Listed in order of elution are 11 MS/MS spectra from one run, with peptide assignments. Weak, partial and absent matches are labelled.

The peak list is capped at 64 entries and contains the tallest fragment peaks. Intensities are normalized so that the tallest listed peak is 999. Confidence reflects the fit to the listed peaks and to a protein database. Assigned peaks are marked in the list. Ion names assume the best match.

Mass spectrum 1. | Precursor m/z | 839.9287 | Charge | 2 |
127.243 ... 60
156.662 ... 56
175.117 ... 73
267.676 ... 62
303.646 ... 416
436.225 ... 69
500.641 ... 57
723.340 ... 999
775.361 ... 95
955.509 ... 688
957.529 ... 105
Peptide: no reliable match
Neutral mass: 1677.843 Da

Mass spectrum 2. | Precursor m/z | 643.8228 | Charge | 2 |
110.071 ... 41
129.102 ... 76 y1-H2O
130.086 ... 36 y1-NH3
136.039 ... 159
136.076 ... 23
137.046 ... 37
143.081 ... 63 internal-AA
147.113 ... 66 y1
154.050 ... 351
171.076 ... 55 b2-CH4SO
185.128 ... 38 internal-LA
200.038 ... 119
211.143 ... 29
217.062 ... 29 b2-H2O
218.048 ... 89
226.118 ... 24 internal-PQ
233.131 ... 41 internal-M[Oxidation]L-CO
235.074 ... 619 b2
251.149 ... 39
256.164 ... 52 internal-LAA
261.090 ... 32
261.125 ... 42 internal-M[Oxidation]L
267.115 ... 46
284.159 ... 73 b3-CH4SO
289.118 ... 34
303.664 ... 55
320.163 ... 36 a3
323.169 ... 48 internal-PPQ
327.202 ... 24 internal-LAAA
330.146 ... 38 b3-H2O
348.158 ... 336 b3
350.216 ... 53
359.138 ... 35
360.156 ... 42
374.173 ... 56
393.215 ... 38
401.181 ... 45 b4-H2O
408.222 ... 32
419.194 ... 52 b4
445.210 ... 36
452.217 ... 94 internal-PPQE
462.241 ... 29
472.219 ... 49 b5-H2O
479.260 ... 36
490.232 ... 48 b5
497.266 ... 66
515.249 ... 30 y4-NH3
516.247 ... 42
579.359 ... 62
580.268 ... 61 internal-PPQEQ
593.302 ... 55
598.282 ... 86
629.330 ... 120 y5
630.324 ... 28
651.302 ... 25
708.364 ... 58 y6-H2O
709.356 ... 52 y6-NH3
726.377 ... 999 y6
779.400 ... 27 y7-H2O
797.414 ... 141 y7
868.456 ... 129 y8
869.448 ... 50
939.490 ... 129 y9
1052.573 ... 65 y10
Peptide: SM[Oxidation]LAAAPPQEQK
How sure: confident
Modified residues: oxidation on M2 | Mass error: -2.0 ppm | From protein: Polyadenylate-binding protein 4 (PABPC4, Q13310) | Neutral mass: 1285.631 Da

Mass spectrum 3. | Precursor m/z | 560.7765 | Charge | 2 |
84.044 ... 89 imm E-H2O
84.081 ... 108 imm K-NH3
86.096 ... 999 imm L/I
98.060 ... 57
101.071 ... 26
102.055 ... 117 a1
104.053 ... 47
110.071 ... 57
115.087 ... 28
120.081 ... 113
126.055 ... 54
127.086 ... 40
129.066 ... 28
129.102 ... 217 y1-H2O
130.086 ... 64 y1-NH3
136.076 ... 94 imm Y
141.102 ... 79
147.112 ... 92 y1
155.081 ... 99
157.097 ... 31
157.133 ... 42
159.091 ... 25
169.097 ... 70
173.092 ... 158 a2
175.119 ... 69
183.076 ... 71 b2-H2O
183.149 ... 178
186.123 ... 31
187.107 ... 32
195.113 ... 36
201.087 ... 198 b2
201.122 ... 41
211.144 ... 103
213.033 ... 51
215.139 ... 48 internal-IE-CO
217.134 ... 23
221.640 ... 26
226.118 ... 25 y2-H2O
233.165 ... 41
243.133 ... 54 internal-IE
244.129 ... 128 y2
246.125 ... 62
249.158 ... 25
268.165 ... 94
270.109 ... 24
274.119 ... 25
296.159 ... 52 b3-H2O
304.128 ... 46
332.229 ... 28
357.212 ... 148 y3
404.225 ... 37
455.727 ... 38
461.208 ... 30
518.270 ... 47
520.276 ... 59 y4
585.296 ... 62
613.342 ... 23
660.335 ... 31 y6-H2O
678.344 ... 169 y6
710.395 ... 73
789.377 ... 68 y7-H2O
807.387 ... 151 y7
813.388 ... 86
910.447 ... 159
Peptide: EAIEGTYID[Dehydrated]K
How sure: probable
Modified residues: dehydration on D9 | Mass error: -5.7 ppm | From protein: Small ribosomal subunit protein uS17 (RPS11, P62280) | Neutral mass: 1119.538 Da

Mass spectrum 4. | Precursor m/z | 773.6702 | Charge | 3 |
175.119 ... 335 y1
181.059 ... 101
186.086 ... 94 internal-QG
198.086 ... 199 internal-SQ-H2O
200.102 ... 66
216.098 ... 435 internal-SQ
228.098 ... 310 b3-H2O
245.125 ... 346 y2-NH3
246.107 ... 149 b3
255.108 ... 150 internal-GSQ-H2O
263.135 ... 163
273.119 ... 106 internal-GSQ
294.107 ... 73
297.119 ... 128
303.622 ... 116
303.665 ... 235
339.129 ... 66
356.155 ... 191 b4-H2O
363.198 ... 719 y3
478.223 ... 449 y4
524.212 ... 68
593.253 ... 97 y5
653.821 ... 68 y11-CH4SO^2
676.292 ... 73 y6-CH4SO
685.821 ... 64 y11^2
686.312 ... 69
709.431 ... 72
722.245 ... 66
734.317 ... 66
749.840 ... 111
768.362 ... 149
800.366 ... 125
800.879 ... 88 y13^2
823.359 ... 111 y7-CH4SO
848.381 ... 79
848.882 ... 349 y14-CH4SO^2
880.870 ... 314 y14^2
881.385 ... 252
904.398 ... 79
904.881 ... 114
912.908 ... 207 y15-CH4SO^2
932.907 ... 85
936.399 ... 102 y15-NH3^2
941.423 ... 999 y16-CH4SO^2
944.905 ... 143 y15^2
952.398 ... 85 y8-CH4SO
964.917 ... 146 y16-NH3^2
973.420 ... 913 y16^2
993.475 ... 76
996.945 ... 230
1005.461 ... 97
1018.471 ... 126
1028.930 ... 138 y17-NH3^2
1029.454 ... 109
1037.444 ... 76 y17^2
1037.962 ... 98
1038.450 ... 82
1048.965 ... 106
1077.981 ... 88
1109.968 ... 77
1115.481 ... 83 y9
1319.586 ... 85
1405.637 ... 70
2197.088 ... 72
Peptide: TGSQGQC[Carbamidomethyl]TQ[Deamidated]VRVEFM[Oxidation]DDTSR
How sure: possible
Also possible: TGSQGQ[Deamidated]C[Carbamidomethyl]TQVRVEFM[Oxidation]DDTSR - unlikely
From protein: Small ribosomal subunit protein eS28 (RPS28, P62857) | Neutral mass: 2317.989 Da

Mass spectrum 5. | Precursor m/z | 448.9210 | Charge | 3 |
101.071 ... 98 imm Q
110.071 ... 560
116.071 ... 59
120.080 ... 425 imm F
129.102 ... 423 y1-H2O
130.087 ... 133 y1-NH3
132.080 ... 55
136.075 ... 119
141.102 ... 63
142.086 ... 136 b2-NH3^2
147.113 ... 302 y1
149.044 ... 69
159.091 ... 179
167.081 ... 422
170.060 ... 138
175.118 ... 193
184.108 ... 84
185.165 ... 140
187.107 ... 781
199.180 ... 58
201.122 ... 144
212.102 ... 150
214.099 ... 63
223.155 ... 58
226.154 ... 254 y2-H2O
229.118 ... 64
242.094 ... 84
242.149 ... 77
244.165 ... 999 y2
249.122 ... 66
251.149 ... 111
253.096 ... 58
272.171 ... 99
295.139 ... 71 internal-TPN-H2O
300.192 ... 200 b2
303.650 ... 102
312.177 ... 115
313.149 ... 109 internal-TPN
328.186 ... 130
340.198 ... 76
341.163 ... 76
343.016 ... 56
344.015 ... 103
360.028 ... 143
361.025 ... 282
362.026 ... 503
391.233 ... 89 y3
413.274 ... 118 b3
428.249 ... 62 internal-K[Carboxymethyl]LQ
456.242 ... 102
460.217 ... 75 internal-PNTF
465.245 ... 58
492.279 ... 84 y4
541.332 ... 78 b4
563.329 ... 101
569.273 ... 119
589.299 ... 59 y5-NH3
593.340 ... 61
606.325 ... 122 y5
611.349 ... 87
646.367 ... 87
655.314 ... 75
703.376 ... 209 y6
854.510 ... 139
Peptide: IK[Carboxymethyl]LQTPNTFPK
How sure: likely
Neutral mass: 1343.741 Da

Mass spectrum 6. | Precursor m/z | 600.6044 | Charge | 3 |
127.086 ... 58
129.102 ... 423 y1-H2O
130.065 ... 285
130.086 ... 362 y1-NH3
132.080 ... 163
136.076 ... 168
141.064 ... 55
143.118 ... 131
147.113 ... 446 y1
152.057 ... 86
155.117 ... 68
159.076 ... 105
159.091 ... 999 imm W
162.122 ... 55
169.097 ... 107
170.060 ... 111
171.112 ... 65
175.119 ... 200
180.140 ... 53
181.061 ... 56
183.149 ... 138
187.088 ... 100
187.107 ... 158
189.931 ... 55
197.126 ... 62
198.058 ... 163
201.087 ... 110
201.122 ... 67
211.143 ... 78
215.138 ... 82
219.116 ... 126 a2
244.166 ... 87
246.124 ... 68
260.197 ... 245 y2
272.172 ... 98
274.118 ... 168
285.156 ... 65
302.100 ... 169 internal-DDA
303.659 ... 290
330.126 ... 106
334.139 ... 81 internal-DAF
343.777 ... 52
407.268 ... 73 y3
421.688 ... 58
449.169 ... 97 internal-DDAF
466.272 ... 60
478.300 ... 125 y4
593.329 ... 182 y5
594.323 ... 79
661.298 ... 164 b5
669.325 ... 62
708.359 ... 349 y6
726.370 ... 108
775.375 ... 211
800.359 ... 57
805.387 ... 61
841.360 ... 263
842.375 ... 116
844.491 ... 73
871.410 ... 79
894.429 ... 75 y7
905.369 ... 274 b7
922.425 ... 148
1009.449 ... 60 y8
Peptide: M[Oxidation]VREEEDWDDAFIK picked at isotope +1
How sure: confident
Modified residues: oxidation on M1 | From protein: Zinc finger CCHC domain-containing protein 12 (ZCCHC12, Q6PEW1) | Neutral mass: 1798.791 Da (M+1 peak)

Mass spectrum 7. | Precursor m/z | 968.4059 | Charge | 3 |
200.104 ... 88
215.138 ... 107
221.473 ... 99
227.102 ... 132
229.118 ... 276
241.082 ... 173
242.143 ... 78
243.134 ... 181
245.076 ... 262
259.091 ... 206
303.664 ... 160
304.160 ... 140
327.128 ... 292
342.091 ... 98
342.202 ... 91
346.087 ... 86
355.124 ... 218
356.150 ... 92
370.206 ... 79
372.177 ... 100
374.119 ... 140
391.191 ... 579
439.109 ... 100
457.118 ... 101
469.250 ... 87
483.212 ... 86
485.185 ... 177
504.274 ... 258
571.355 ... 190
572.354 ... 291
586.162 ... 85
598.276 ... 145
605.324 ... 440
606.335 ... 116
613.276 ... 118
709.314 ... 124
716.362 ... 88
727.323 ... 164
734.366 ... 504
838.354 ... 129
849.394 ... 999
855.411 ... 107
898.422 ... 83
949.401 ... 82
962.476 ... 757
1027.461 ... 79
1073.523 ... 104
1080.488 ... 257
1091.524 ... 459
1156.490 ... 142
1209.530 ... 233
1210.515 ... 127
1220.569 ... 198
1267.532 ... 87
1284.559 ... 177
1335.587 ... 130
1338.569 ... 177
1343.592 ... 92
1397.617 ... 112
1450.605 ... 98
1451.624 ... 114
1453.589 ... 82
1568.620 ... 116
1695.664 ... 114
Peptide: no reliable match
Neutral mass: 2902.196 Da

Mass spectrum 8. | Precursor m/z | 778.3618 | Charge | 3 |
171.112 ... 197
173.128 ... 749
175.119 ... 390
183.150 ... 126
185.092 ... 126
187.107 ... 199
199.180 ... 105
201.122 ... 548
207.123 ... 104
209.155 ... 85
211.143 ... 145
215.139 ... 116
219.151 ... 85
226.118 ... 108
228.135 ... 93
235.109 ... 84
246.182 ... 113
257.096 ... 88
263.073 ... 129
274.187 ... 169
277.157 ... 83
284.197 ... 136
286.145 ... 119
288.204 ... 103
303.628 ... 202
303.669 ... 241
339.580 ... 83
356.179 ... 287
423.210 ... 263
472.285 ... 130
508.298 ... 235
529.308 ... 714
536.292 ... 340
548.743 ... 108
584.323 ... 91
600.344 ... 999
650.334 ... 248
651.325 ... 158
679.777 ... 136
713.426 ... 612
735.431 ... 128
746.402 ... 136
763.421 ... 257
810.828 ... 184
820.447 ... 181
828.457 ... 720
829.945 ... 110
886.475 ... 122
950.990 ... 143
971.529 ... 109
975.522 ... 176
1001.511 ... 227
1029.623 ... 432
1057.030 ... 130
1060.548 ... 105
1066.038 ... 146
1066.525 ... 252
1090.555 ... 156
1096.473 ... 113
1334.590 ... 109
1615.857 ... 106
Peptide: no reliable match
Neutral mass: 2332.064 Da

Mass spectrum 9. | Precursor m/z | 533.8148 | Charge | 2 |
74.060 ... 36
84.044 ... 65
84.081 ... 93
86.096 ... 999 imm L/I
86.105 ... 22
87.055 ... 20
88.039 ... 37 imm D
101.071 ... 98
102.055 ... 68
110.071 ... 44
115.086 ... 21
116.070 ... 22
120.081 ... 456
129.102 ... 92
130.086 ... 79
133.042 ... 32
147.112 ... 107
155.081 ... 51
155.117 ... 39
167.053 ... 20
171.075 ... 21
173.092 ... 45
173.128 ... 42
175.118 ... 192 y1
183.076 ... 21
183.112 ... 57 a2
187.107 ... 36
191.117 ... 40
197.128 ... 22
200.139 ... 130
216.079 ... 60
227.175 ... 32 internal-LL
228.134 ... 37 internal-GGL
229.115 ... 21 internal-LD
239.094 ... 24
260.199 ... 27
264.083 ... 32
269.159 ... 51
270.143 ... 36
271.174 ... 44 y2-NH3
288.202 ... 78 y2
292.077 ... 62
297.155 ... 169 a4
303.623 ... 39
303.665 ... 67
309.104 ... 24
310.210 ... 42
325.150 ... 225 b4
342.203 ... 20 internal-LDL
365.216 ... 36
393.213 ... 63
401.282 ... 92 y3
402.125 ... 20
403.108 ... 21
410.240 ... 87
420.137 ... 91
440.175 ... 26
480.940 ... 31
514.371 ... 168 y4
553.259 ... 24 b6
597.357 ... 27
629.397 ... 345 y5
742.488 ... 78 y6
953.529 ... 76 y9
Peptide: LD[Dehydrated]GGLDLLLR
How sure: likely
Neutral mass: 1065.615 Da

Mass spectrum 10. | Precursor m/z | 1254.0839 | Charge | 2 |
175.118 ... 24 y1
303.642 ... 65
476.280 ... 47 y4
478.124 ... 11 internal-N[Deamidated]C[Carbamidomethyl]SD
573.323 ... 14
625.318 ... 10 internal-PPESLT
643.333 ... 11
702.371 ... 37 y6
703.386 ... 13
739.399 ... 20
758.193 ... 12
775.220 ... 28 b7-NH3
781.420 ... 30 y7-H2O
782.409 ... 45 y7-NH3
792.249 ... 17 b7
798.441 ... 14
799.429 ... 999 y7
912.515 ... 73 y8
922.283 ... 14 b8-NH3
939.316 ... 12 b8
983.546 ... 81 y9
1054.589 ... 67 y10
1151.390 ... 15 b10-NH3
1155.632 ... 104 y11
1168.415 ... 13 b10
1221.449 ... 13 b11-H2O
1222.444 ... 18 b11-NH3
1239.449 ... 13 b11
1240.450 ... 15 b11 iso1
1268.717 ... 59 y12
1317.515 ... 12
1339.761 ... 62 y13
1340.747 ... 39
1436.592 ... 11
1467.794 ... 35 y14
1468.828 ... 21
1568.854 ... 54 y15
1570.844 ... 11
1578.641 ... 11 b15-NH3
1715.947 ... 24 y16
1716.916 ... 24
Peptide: AN[Deamidated]C[Carbamidomethyl]SDNEFTQALTAAIPPESLTR
How sure: likely
Also possible: ANC[Carbamidomethyl]SDN[Deamidated]EFTQALTAAIPPESLTR - unlikely
From protein: MICOS complex subunit MIC60 (IMMT, Q16891) | Neutral mass: 2506.153 Da

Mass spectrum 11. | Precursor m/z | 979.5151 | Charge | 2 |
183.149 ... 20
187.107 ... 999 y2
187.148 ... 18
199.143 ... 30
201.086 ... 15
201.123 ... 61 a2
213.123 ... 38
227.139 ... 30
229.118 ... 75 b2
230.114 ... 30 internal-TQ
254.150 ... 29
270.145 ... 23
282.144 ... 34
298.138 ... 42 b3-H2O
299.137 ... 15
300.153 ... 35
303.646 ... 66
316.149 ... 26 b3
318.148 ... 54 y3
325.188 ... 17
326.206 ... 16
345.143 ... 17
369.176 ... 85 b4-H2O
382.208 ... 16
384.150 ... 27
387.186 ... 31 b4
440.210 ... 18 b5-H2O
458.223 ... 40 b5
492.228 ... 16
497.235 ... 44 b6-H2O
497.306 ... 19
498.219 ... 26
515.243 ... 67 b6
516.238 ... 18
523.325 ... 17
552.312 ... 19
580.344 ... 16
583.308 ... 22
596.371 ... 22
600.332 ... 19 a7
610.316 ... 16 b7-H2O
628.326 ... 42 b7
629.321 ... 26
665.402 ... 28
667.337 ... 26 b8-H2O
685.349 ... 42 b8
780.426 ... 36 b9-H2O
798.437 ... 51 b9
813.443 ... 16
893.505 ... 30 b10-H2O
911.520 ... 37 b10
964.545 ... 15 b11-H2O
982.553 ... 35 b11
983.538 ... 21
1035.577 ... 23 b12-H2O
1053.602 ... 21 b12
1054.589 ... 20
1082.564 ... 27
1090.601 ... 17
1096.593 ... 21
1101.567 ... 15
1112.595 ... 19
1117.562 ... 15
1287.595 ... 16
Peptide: DLSAAGIGLLAAATQSLSMPA
How sure: confident
Modified residues: none | Mass error: -1.7 ppm | From protein: Matrin-3 (MATR3, P43243) | Neutral mass: 1957.016 Da

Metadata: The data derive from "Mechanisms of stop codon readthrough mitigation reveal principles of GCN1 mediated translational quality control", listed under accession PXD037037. The study covers Caenorhabditis elegans and Homo sapiens. Protein digestion was performed with trypsin. Instrument: Q Exactive HF, HCD.